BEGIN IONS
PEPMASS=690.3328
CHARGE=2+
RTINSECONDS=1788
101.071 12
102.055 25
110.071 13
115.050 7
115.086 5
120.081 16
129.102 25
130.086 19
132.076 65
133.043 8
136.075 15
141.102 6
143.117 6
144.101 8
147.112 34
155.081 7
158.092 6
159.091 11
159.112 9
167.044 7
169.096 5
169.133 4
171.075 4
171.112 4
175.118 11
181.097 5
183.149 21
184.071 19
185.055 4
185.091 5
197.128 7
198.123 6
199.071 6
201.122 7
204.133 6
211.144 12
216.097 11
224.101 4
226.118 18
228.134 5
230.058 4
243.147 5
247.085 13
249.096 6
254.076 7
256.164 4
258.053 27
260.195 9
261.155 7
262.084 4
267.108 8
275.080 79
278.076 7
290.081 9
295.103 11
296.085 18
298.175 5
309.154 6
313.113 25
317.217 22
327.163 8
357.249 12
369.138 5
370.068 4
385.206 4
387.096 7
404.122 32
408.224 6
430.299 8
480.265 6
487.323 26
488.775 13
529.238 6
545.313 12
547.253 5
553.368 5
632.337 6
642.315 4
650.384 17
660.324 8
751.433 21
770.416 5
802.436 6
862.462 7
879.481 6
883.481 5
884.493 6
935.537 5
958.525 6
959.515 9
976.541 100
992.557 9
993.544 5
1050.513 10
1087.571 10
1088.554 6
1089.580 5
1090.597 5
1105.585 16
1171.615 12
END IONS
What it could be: {"NC[+57.0215]EPQTYGIGLK": "high"}
Formula: C59H94N16O20S
Monoisotopic mass: 1378.6551 Da
Bonds covered: 10 of 11
Protein match: Electron transfer flavoprotein-ubiquinone oxidoreductase, mitochondrial (ETFDH, Q16134)
Protein's organism: Homo sapiens
Residues whose order the peaks leave open: N1-C2
Peak labels:
101.07	imm Q
102.06	imm E
129.10	y_1-H2O
130.09	y_1-NH3
133.04	imm C(cam)
136.08	imm Y
143.12	internal-GI-CO
147.11	y_1
171.11	internal-GI
198.12	internal-PQ-CO
226.12	internal-PQ
228.13	internal-GIG
247.09	a_2
258.05	b_2-NH3
260.20	y_2
262.08	internal-C[+57.0215]E-CO
275.08	b_2
290.08	internal-C[+57.0215]E
309.15	internal-PQT-H2O
317.22	y_3
327.16	internal-PQT
387.10	b_3-NH3
404.12	b_3
430.30	y_4
480.27	y_9-NH3++
487.32	y_5
488.78	y_9++
650.38	y_6
751.43	y_7
862.46	y_8-NH3
879.48	y_8
958.53	y_9-H2O
959.52	y_9-NH3
976.54	y_9
1087.57	y_10-H2O
1088.55	y_10-NH3
1105.59	y_10

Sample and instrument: Organism of origin: Homo sapiens. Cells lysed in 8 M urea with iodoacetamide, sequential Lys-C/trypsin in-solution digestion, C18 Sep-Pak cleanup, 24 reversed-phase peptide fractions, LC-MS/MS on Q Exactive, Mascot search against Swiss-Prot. Ion dissociation was performed by HCD.